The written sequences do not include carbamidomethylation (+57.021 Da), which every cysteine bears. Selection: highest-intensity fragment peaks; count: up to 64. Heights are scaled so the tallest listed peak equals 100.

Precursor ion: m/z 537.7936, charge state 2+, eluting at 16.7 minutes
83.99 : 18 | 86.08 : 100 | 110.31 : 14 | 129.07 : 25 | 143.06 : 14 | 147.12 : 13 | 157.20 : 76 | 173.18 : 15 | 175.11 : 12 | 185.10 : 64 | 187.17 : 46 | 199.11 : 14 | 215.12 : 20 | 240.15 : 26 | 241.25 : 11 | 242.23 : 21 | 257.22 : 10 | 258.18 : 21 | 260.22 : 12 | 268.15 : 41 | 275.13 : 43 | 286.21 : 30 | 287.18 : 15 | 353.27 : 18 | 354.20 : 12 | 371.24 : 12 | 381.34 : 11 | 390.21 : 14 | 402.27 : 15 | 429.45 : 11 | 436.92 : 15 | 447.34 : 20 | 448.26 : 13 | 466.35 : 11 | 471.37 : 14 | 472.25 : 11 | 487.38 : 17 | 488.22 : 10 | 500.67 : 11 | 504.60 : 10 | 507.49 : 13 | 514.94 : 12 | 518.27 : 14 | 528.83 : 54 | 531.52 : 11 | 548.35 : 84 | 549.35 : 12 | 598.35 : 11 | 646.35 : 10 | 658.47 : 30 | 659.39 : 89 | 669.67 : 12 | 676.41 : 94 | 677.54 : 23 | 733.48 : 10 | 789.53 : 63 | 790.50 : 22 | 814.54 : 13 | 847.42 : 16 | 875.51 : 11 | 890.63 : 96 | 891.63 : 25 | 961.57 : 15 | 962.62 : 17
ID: LATIQTGDQK [high]
PTMs: none
Monoisotopic mass: 1073.5717 Da
Precursor mass error: +0.9 ppm
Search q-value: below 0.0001
From protein: Lanthionine synthetase C family protein (TGME49_213730, S8FC38)
Precursor neutral mass: 1073.573 Da
Order taken from the database: D8-Q9
Peaks accounted for:
83.99 : 18 = ? | 86.08 : 100 = ? | 110.31 : 14 = ? | 129.07 : 25 = ? | 143.06 : 14 = ? | 147.12 : 13 = y(1) | 157.20 : 76 = a(2) | 173.18 : 15 = ? | 175.11 : 12 = ? | 185.10 : 64 = b(2) | 187.17 : 46 = ? | 199.11 : 14 = ? | 215.12 : 20 = ? | 240.15 : 26 = ? | 241.25 : 11 = ? | 242.23 : 21 = ? | 257.22 : 10 = y(2)-H2O | 258.18 : 21 = a(3) or y(2)-NH3 | 260.22 : 12 = ? | 268.15 : 41 = b(3)-H2O | 275.13 : 43 = y(2) or y(5)^2 | 286.21 : 30 = b(3) | 287.18 : 15 = ? | 353.27 : 18 = ? | 354.20 : 12 = ? | 371.24 : 12 = a(4) | 381.34 : 11 = b(4)-H2O | 390.21 : 14 = y(3) | 402.27 : 15 = ? | 429.45 : 11 = ? | 436.92 : 15 = ? | 447.34 : 20 = y(4) | 448.26 : 13 = ? | 466.35 : 11 = ? | 471.37 : 14 = ? | 472.25 : 11 = ? | 487.38 : 17 = ? | 488.22 : 10 = ? | 500.67 : 11 = ? | 504.60 : 10 = ? | 507.49 : 13 = ? | 514.94 : 12 = ? | 518.27 : 14 = ? | 528.83 : 54 = parent-H2O^2 | 531.52 : 11 = ? | 548.35 : 84 = y(5) | 549.35 : 12 = y(5) M+1 | 598.35 : 11 = ? | 646.35 : 10 = ? | 658.47 : 30 = ? | 659.39 : 89 = y(6)-NH3 | 669.67 : 12 = ? | 676.41 : 94 = y(6) | 677.54 : 23 = y(6) M+1 | 733.48 : 10 = ? | 789.53 : 63 = y(7) | 790.50 : 22 = y(7) M+1 | 814.54 : 13 = ? | 847.42 : 16 = ? | 875.51 : 11 = ? | 890.63 : 96 = y(8) | 891.63 : 25 = y(8) M+1 | 961.57 : 15 = y(9) | 962.62 : 17 = ?

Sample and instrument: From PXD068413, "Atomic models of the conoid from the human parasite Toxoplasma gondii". The origin of the sample is Toxoplasma gondii. Peptides were generated by digestion with trypsin. The experiment used Orbitrap Eclipse as its mass spectrometer. Fragment m/z values are accurate only to about 0.5.